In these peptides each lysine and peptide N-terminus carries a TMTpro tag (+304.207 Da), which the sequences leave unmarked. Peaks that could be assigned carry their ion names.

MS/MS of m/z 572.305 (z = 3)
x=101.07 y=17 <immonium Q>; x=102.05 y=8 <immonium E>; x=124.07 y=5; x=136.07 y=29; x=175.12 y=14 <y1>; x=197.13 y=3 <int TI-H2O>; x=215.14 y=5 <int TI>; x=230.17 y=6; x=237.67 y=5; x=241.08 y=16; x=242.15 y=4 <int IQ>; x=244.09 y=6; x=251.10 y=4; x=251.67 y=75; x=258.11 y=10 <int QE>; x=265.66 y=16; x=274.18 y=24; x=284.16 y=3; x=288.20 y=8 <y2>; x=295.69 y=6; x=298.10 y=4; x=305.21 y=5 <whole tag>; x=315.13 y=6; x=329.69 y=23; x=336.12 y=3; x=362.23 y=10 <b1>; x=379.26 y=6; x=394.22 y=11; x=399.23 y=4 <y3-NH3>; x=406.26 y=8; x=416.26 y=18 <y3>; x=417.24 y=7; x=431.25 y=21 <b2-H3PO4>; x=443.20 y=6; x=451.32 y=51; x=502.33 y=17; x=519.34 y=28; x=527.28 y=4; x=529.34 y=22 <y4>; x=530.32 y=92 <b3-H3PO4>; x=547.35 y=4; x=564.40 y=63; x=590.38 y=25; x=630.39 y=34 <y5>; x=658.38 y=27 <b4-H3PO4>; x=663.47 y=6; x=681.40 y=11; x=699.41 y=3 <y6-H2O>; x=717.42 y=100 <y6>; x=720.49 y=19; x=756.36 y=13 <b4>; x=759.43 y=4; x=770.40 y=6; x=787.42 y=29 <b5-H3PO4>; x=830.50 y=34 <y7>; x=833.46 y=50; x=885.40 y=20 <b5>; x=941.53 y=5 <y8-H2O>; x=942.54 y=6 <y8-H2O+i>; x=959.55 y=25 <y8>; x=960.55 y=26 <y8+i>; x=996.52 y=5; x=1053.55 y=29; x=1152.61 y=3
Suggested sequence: GS(+79.97)VQELSTIQIR, high
Formula: C64[13C]7H125N18[15N]2O26P; Calculated monoisotopic mass: 1713.8987 Da; Matched intensity: 49%; Backbone bonds with an ion: 9 of 11; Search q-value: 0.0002; Residues whose order the peaks leave open: S2-Q4

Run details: Experimental condition: fraction: 7. Proteins were cut into peptides with trypsin. MS2 fragmentation method: HCD.